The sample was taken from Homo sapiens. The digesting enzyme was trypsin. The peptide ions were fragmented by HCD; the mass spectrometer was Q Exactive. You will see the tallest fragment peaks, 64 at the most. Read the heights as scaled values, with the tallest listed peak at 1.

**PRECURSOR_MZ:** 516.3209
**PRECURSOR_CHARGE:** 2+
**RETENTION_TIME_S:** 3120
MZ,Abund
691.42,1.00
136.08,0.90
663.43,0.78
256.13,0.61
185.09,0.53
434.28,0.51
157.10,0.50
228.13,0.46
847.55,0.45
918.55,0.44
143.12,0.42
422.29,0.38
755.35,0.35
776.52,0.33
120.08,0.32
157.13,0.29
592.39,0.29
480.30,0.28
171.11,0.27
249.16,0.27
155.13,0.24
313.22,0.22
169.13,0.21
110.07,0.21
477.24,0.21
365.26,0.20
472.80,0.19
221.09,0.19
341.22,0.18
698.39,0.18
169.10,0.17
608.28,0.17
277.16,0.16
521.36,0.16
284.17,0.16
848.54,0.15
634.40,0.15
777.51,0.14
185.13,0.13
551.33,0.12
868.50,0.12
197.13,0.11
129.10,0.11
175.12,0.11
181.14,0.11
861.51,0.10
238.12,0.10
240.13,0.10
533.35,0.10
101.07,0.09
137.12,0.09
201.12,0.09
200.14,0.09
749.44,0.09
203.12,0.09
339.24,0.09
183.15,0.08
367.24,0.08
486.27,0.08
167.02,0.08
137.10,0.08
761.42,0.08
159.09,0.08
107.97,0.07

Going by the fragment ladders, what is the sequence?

Neutral mass 1030.627 Da (precursor m/z 516.3209, 2+).

Reading the y ions from the C-terminus, with water plus a proton (19.018) as the start:
y1 155.13: +136.11 = K(+8.01)
y3 365.26: +210.13 = a gap consistent with L/I + P
y4 422.29: +57.03 = G
y5 521.36: +99.07 = V
y6 592.39: +71.03 = A
y7 663.43: +71.04 = A
y8 776.52: +113.09 = L/I
y9 847.55: +71.03 = A
End of the y ladder to MH+: 184.08 = a gap consistent with P + S

The b-ion series, read from the N-terminus, with a start of 1.007 (one proton):
b2 185.09: +184.08 = a gap consistent with P + S
b3 256.13: +71.04 = A

That gives <gap 184.08>ALAAVG<gap 210.13>K(+8); these steps do not settle the rest. Read L as L or I.

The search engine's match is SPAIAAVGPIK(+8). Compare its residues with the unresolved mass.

184.08: SP, 184.085 by calculation
210.13: PI, 210.137 by calculation
Peptide mass: 1030.627 Da (calculated).

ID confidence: 0.99
Peaks accounted for: y1-H2O = 137.12 | y1 = 155.13 | a2 = 157.10 | b2 = 185.09 | a3 = 228.13 | b3-H2O = 238.12 | b3 = 256.13 | y3 = 365.26 | internal VGPI = 367.24 | y4 = 422.29 | y10^2 = 472.80 | y5 = 521.36 | y6 = 592.39 | y7 = 663.43 | y8 = 776.52 | y9 = 847.55